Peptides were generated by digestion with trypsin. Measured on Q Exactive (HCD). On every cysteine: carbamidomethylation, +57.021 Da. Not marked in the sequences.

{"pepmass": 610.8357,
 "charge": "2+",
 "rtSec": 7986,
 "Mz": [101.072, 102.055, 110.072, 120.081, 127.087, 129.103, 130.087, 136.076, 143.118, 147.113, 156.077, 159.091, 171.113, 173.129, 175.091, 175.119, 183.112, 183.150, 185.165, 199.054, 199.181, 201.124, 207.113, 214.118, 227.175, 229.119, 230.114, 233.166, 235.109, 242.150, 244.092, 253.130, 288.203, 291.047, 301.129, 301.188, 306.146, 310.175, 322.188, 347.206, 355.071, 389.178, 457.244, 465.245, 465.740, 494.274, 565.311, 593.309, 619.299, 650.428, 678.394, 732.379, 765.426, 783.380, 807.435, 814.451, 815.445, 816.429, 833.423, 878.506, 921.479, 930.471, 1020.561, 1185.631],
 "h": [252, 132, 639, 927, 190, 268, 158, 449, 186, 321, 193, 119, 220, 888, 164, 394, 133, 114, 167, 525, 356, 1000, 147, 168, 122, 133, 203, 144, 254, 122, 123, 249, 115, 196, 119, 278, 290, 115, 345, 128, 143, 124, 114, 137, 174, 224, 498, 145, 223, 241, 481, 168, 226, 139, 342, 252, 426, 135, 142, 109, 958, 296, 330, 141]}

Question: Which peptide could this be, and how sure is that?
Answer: SLVNELAFTAR
Confidence: very strong, 99%
Could also be: none close

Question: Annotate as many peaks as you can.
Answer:
imm(E) 102.055
imm(F) 120.081
a2 173.129
y1 175.119
b2-H2O 183.112
b2 201.124
y3 347.206
y4 494.274
y5 565.311
y6 678.394
y7 807.435
y8 921.479
y9 1020.561

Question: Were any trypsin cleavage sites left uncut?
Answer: Missed cleavages: none.

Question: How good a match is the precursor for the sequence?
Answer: The theoretical value, m/z 610.8353, yields a relative error of +0.6 ppm.

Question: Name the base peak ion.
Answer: The annotation at m/z 201.124 is b2, which stands for the first 2 residues (SL), charge 1+.

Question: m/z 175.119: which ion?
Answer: Assignment for m/z 175.119: y1, i.e. the last residue (R), charge 1+.